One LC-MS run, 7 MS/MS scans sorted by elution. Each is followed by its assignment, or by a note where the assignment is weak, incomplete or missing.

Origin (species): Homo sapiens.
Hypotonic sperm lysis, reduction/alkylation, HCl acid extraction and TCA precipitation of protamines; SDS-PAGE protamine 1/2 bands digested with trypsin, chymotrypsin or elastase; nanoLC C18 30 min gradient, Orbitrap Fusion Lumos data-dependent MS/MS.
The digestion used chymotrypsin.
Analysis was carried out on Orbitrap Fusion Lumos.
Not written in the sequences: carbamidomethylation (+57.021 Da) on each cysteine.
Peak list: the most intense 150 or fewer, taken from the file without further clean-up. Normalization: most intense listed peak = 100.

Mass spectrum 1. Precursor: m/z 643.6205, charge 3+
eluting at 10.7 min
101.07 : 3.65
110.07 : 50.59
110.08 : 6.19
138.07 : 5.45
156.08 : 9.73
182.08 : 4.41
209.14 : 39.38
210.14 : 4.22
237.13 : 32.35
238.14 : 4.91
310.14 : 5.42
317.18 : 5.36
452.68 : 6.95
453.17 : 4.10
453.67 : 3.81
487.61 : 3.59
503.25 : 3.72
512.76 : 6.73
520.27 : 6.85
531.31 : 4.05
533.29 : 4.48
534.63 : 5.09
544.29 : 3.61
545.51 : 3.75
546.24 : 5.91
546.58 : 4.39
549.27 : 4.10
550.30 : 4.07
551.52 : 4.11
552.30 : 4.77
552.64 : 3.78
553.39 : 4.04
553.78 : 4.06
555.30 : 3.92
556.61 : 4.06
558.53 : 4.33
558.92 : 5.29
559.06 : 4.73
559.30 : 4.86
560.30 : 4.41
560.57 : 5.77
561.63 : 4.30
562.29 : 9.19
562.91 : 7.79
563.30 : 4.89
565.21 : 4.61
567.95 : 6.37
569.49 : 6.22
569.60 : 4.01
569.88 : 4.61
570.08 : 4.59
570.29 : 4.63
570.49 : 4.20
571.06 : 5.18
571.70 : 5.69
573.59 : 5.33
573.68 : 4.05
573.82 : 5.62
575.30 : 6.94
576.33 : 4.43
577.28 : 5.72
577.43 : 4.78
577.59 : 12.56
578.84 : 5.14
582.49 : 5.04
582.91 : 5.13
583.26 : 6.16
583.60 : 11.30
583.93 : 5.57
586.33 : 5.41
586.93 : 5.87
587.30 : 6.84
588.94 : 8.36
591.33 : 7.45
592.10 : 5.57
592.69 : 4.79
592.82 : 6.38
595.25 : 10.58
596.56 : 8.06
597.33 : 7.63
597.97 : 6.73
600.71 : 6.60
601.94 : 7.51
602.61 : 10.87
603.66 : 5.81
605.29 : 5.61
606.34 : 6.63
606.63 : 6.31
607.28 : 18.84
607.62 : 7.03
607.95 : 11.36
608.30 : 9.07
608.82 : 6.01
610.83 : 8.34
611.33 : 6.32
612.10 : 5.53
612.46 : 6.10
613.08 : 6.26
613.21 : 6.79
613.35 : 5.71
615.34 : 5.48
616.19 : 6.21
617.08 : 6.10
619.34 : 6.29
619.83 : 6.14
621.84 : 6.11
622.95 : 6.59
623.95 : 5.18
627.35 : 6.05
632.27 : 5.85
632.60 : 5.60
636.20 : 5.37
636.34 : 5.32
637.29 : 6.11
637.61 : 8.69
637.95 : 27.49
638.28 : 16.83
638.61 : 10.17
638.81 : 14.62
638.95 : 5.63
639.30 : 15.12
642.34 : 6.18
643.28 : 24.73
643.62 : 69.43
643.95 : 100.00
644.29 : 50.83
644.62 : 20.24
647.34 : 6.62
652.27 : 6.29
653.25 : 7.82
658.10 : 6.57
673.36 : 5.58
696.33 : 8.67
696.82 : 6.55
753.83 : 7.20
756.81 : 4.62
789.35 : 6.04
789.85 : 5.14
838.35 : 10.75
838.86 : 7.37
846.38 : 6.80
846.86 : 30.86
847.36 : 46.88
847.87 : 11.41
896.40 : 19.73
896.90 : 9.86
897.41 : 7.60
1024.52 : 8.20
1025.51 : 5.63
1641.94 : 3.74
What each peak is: 182.08 -> y1 | 310.14 -> y2 | 1024.52 -> y8 | 512.76 -> y8(2+) | 638.81 -> y10(2+) | 696.33 -> y11(2+) | 753.83 -> y12(2+) | 789.35 -> y13(2+) | 846.86 -> y14(2+) | 896.40 -> y15(2+) | 237.13 -> b2 | 653.25 -> b6 | 453.17 -> b8(2+) | 838.35 -> y14-17(2+) | 209.14 -> a2 | 637.61 -> precursor-18(3+) | 637.95 -> precursor-17(3+) | 643.62 -> precursor(3+) | 101.07 -> imm Q | 110.07 -> imm H | 210.14 -> a2 iso1 | 238.14 -> b2 iso1 | 453.67 -> b8(2+) iso1 | 643.95 -> precursor(3+) iso1 | 644.29 -> precursor(3+) iso2 | 644.62 -> precursor(3+) iso3 | 789.85 -> y13(2+) iso1 | 847.36 -> y14(2+) iso1 | 847.87 -> y14(2+) iso2 | 896.90 -> y15(2+) iso1
Leading candidate: HVDAN[+0.9840]DHDQSRKSQQY (confidence 45%); or HVDANDHDQ[+0.9840]SRKSQQY (confidence 20%); or HVDANDHDQSRKSQ[+0.9840]QY (confidence 20%)
These differ only in where the modification sits.
From protein: Semenogelin-1 (SEMG1, P04279)

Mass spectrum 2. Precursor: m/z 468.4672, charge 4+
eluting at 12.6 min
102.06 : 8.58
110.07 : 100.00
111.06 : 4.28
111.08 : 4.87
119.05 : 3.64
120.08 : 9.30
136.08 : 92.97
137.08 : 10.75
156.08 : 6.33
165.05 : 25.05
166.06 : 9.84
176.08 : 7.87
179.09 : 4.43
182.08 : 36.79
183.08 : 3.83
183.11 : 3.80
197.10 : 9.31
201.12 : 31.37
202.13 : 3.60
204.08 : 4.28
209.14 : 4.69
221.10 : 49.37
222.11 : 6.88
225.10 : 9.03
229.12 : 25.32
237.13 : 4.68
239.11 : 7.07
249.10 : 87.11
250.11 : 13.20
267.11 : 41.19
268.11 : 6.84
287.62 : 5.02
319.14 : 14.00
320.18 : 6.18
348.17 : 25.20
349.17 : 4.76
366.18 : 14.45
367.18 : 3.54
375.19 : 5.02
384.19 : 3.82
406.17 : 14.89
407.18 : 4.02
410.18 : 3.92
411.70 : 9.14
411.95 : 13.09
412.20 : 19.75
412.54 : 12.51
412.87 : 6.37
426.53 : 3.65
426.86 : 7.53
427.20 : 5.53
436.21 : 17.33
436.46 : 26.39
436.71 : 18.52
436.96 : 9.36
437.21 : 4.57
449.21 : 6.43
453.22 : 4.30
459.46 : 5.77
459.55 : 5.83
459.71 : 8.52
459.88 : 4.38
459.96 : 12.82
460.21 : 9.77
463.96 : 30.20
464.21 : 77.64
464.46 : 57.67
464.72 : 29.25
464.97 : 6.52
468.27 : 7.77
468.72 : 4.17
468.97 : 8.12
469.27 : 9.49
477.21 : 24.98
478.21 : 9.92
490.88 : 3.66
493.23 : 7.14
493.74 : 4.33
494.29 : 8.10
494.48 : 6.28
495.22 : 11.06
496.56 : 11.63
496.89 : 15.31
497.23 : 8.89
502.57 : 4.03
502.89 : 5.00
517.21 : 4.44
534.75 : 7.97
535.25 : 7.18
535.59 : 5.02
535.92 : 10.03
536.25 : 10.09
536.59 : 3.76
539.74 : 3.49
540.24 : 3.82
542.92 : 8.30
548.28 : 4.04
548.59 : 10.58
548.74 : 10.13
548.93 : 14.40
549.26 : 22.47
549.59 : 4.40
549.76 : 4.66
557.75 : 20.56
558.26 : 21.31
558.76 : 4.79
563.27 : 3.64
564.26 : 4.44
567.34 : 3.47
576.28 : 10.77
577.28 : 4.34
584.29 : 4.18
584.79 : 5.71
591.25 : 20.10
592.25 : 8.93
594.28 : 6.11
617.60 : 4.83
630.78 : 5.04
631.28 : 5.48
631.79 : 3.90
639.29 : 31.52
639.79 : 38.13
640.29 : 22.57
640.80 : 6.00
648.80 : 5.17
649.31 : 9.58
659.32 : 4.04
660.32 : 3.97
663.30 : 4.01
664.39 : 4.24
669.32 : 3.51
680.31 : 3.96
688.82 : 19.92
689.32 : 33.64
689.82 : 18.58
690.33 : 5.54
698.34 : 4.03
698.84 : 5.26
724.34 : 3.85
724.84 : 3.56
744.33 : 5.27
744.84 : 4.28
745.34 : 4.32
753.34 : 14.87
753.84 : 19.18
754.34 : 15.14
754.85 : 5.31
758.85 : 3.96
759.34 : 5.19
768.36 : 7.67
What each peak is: 182.08 -> y1 | 319.14 -> y2 | 406.17 -> y3 | 591.25 -> y5 | 493.23 -> y8(2+) | 557.75 -> y9(2+) | 639.29 -> y10(2+) | 426.53 -> y10(3+) | 688.82 -> y11(2+) | 459.55 -> y11(3+) | 753.34 -> y12(2+) | 502.57 -> y12(3+) | 535.59 -> y13(3+) | 436.21 -> y14(4+) | 267.11 -> b2 | 366.18 -> b3 | 495.22 -> b4 | 594.28 -> b5 | 348.17 -> b8(3+) | 640.80 -> b10(2+) | 669.32 -> b11(2+) | 287.62 -> y5-17(2+) | 548.74 -> y9-18(2+) | 630.78 -> y10-17(2+) | 744.33 -> y12-18(2+) | 249.10 -> b2-18 | 477.21 -> b4-18 | 576.28 -> b5-18 | 563.27 -> b9-18(2+) | 724.34 -> b12-18(2+) | 102.06 -> a1 | 239.11 -> a2 | 463.96 -> precursor-18(4+) | 464.21 -> precursor-17(4+) | 197.10 -> SH-28 internal | 201.12 -> VE-28 internal | 209.14 -> HV-28 internal | 225.10 -> SH internal | 229.12 -> VE internal | 237.13 -> HV internal | 410.18 -> HGQS internal | 449.21 -> YER internal | 548.28 -> VYER internal | 110.07 -> imm H | 136.08 -> imm Y | 111.08 -> imm H iso1 | 137.08 -> imm Y iso1 | 183.08 -> y1 iso1 | 202.13 -> VE-28 internal iso1 | 268.11 -> b2 iso1 | 367.18 -> b3 iso1 | 436.46 -> y14(4+) iso1 | 436.71 -> y14(4+) iso2 | 436.96 -> y14(4+) iso3 | 459.88 -> y11(3+) iso1 | 464.46 -> precursor-17(4+) iso1 | 464.72 -> precursor-17(4+) iso2 | 464.97 -> precursor-17(4+) iso3 | 478.21 -> b4-18 iso1 | 558.26 -> y9(2+) iso1 | 558.76 -> y9(2+) iso2 | 577.28 -> b5-18 iso1 | 592.25 -> y5 iso1 | 631.28 -> y10-17(2+) iso1 | 639.79 -> y10(2+) iso1 | 640.29 -> y10(2+) iso2 | 724.84 -> b12-18(2+) iso1 | 744.84 -> y12-18(2+) iso1 | 745.34 -> y12-18(2+) iso2 | 753.84 -> y12(2+) iso1 | 754.34 -> y12(2+) iso2
Leading candidate: EHVEVYERTHGQSHY (confidence 99%)
Modified residues: none; Explained intensity: 66%; Bonds covered: 13 of 14; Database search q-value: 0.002; From protein: Protamine-2 (PRM2, P04554)

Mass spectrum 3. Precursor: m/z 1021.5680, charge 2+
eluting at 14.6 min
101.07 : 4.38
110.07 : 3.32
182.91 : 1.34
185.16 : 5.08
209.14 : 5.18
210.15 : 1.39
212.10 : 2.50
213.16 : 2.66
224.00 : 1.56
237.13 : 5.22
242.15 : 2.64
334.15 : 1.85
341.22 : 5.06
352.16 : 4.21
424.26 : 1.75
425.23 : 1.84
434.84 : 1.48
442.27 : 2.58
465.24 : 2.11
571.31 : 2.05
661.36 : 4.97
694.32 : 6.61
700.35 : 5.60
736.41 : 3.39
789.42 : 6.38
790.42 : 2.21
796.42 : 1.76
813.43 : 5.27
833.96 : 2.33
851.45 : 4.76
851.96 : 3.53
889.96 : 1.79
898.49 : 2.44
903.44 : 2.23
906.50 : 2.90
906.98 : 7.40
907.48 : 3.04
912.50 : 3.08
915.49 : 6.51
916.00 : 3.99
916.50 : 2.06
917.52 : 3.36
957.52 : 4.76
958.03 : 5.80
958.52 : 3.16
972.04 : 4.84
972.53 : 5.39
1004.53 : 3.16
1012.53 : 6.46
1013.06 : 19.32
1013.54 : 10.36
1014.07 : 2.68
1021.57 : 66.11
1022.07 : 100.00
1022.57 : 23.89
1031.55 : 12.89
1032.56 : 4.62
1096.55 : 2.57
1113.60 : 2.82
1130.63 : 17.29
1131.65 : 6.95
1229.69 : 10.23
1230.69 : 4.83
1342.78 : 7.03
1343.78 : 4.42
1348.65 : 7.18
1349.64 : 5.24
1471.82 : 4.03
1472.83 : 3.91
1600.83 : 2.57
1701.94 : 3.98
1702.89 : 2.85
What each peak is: 661.36 -> y5 | 789.42 -> y6 | 917.52 -> y7 | 1031.55 -> y8 | 1130.63 -> y9 | 1229.69 -> y10 | 1342.78 -> y11 | 1471.82 -> y12 | 736.41 -> y12(2+) | 1600.83 -> y13 | 1701.94 -> y14 | 851.45 -> y14(2+) | 915.49 -> y15(2+) | 972.04 -> y16(2+) | 213.16 -> b2 | 341.22 -> b3 | 442.27 -> b4 | 571.31 -> b5 | 700.35 -> b6 | 813.43 -> b7 | 912.50 -> b8 | 1013.54 -> y8-18 | 1113.60 -> y9-17 | 906.50 -> y15-18(2+) | 906.98 -> y15-17(2+) | 424.26 -> b4-18 | 425.23 -> b4-17 | 796.42 -> b7-17 | 185.16 -> a2 | 1013.06 -> precursor-17(2+) | 1021.57 -> precursor(2+) | 242.15 -> LQ internal | 101.07 -> imm Q | 851.96 -> y14(2+) iso1 | 907.48 -> y15-17(2+) iso1 | 916.00 -> y15(2+) iso1 | 916.50 -> y15(2+) iso2 | 1022.07 -> precursor(2+) iso1 | 1022.57 -> precursor(2+) iso2 | 1032.56 -> y8 iso1 | 1230.69 -> y10 iso1 | 1343.78 -> y11 iso1 | 1472.83 -> y12 iso1
Leading candidate: VLQTEELVVNKQQRETK (confidence 99%)
Modified residues: none; Explained intensity: 79%; Bonds covered: 12 of 16; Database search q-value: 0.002; From protein: Semenogelin-2 (SEMG2, Q02383)

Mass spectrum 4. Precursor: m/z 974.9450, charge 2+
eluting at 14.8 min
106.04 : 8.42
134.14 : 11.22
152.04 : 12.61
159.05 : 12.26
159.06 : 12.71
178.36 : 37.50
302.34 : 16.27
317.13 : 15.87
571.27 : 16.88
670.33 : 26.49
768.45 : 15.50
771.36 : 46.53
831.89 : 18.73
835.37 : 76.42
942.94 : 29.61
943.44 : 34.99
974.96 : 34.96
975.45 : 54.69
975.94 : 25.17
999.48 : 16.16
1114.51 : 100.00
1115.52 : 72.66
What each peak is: 835.37 -> y8 | 670.33 -> b7 | 999.48 -> b10 | 1114.51 -> b11 | 771.36 -> y8-64 | 1115.52 -> b11 iso1
Leading candidate: RGNVAGDSKNDPPM[+15.9949]EAAGF (confidence 50%)

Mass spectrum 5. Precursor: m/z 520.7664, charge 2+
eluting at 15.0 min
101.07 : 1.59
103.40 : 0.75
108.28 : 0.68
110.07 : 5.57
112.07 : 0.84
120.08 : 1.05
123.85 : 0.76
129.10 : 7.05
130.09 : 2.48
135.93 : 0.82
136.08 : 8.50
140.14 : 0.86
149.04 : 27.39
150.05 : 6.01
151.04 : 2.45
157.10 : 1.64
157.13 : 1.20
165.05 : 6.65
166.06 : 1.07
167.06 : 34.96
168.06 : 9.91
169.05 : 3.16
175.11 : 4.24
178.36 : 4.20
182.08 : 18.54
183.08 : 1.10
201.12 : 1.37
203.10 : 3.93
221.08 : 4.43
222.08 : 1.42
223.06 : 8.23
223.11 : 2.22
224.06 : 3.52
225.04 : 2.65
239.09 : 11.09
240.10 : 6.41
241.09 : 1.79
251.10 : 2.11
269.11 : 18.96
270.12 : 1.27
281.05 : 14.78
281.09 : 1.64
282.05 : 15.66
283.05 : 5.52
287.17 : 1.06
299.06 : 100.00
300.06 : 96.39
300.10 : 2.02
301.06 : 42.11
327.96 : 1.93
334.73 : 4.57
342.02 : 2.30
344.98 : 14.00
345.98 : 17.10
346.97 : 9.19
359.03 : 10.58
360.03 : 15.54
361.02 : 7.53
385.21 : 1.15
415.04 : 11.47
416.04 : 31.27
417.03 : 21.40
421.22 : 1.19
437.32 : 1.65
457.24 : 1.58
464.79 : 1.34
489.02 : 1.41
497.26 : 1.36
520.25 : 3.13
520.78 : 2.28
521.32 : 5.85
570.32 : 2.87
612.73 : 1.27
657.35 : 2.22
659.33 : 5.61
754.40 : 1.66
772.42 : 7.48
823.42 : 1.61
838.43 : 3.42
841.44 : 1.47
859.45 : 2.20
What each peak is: 182.08 -> y1 | 269.11 -> y2 | 838.43 -> y8 | 203.10 -> b2 | 659.33 -> b7 | 772.42 -> b8 | 859.45 -> b9 | 251.10 -> y2-18 | 754.40 -> b8-18 | 841.44 -> b9-18 | 421.22 -> b9-18(2+) | 175.11 -> a2 | 136.08 -> imm Y | 183.08 -> y1 iso1 | 270.12 -> y2 iso1
Leading candidate: TTGKEAALSY (confidence 80%)

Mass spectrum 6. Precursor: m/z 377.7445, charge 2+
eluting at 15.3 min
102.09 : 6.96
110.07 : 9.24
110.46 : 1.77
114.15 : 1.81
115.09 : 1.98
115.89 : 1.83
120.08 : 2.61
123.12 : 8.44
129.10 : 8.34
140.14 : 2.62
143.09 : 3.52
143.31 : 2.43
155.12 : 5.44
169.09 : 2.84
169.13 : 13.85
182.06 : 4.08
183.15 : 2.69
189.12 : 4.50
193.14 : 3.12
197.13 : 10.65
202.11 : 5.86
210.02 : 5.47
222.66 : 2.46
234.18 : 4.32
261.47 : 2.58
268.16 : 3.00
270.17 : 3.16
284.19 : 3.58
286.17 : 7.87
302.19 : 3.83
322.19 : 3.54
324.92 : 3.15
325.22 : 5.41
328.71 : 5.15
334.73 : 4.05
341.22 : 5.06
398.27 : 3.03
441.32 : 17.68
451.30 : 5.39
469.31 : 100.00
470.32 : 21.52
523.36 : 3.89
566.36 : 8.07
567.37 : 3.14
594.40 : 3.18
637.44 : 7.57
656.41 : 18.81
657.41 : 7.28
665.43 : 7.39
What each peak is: 189.12 -> y2 | 286.17 -> y3 | 398.27 -> b4 | 469.31 -> b5 | 566.36 -> b6 | 665.43 -> b7 | 268.16 -> b3-17 | 451.30 -> b5-18 | 441.32 -> a5 | 637.44 -> a7 | 169.09 -> AP internal | 169.13 -> PV-28 internal | 197.13 -> PV internal | 341.22 -> VGLA internal | 470.32 -> b5 iso1 | 567.37 -> b6 iso1
Leading candidate: KVGLAPVA (confidence 99%)
Modified residues: none; Explained intensity: 59%; Bonds covered: 4 of 7; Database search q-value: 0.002; From protein: Pepsin A (PGA, P00791)

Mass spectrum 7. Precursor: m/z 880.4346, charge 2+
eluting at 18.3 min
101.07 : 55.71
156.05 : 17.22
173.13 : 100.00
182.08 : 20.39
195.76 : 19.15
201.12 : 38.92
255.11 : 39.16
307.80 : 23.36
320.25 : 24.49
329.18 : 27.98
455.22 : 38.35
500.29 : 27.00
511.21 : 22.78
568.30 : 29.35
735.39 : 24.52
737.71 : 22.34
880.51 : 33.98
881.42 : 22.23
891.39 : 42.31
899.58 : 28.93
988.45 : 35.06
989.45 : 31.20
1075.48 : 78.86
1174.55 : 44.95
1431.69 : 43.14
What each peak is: 182.08 -> y1 | 511.21 -> y5 | 891.39 -> y9 | 988.45 -> y10 | 1075.48 -> y11 | 1174.55 -> y12 | 1431.69 -> y15 | 201.12 -> b2 | 329.18 -> b3 | 455.22 -> b5-18 | 568.30 -> b6-18 | 173.13 -> a2 | 101.07 -> imm Q | 989.45 -> y10 iso1
Leading candidate: SIQGSIVSPHTAATNGGY (confidence 90%)
Modified residues: none; Explained intensity: 68%; Bonds covered: 8 of 17; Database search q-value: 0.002; From protein: Cilia- and flagella-associated protein 276 (CFAP276, Q5T5A4)